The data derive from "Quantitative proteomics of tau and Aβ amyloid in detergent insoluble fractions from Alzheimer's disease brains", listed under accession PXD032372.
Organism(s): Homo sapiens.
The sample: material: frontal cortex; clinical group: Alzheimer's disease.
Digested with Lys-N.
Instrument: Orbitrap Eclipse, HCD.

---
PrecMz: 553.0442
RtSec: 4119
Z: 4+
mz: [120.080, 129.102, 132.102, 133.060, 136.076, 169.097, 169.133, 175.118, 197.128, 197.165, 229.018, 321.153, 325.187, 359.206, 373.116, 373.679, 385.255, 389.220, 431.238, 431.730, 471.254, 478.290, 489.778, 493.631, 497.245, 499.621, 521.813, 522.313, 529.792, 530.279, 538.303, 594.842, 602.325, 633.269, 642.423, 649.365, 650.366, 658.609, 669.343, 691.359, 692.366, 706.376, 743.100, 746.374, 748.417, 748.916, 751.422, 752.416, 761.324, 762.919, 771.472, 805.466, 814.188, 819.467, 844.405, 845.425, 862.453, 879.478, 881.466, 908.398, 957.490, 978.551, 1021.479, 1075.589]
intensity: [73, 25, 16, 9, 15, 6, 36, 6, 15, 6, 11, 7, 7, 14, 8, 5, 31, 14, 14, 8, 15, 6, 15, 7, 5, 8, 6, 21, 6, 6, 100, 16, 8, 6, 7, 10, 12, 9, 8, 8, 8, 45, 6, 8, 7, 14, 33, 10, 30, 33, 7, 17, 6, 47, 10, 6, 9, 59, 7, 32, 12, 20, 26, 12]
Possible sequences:
- KM[Oxidation]IPC[Carbamidomethyl]DFLIPVQTQHPIR [0.99]
Monoisotopic mass: 2208.1548 Da
Precursor error: -3.2 ppm
Intensity explained: 60%
Bonds covered: 13 of 17
From protein: Glucose-6-phosphate isomerase (GPI, P06744)
Position in protein: 400-417
Taxon: Homo sapiens
Ions assigned:
mz,ion
120.080,immonium F
169.133,int PV-CO
175.118,y1
197.128,int PV
325.187,int PVQ
359.206,y9³⁺
373.116,int PC[Carbamidomethyl]D
385.255,y3
389.220,b3
431.238,y7-H2O²⁺
431.730,y7-NH3²⁺
489.778,y8²⁺
522.313,y4
529.792,y9-NH3²⁺
538.303,y9²⁺
594.842,y10²⁺
633.269,int PC[Carbamidomethyl]DFL
650.366,y5
751.422,y6
761.324,b6
844.405,b7-CH4SO
862.453,y14²⁺
879.478,y7
908.398,b7
957.490,b8-CH4SO
978.551,y8
1021.479,b8
1075.589,y9